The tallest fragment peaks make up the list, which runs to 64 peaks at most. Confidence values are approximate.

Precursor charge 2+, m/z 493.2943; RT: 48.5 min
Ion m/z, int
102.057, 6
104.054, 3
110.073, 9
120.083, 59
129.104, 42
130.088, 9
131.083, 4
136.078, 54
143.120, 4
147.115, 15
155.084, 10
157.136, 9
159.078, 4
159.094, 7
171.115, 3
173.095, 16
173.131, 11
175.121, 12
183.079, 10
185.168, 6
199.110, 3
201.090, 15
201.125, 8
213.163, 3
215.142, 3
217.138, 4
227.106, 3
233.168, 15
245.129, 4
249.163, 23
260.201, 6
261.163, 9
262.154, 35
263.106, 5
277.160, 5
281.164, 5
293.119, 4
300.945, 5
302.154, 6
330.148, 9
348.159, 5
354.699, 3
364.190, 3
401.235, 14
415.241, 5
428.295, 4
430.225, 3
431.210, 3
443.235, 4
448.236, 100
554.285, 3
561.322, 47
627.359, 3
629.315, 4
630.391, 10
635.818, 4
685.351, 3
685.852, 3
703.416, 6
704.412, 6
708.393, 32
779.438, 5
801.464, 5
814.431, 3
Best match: AIPFEPAIK [0.40]
Neutral mass: 984.574 Da
Explained peaks: 102.06 = imm. E, 120.08 = imm. F, 129.10 = y1-H2O, 130.09 = y1-NH3, 147.12 = y1, 157.14 = a2, 260.20 = y2, 401.24 = y7++, 428.30 = y4, 704.41 = y6, 801.46 = y7

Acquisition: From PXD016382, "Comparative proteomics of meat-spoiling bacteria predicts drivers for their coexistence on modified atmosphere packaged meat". The peptides come from proteins digested with trypsin. MS/MS on Q Exactive HF-X, fragmentation by HCD.